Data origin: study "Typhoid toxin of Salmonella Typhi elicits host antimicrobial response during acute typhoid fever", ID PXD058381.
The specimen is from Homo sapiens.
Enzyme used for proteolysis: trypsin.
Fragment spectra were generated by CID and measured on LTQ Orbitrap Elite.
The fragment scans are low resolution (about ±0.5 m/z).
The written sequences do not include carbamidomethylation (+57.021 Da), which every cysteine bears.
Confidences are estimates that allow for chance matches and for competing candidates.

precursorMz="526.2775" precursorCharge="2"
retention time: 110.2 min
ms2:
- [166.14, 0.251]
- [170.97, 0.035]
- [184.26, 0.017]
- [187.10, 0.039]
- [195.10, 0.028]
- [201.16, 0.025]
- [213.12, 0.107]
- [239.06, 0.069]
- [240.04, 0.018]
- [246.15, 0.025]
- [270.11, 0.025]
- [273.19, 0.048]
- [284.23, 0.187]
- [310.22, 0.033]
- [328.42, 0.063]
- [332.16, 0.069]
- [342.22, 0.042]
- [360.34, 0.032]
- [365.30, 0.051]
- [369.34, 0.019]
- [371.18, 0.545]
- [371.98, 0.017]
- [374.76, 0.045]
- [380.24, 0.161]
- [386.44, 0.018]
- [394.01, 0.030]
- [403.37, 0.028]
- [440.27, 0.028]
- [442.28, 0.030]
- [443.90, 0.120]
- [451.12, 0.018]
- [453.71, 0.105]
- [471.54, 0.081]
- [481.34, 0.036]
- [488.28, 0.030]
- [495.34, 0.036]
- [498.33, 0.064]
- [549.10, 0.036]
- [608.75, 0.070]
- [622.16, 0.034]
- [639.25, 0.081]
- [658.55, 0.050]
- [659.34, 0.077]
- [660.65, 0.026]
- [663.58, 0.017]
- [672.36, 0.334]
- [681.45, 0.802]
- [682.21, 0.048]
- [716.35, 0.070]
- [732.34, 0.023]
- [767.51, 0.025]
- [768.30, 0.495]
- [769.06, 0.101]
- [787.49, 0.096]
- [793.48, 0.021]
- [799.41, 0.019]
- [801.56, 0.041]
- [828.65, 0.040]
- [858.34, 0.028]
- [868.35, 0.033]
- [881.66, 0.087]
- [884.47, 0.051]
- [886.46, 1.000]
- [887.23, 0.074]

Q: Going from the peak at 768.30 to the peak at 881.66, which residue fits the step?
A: Difference 113.36, in line with leucine or isoleucine (L/I) (residue mass 113.08).

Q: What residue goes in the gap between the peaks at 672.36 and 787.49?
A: A difference of 115.13 is observed; it matches aspartate (D), residue mass 115.03.

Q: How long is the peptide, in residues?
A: Number of residues: 10.

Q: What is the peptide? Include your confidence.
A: AVISPGFDVF (confidence 99%)

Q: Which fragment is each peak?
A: y1 (166.14) | y3 (380.24) | y6 (681.45) | y7 (768.30) | y8 (881.66) | b3 (284.23) | b4 (371.18) | b7 (672.36) | b8 (787.49) | b9 (886.46)

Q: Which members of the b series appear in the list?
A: b3, b4, b7, b8 and b9.

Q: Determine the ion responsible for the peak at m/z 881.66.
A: For m/z 881.66, the assignment is y8: the last 8 residues (ISPGFDVF), charge 1+.

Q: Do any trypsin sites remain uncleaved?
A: Count: 0.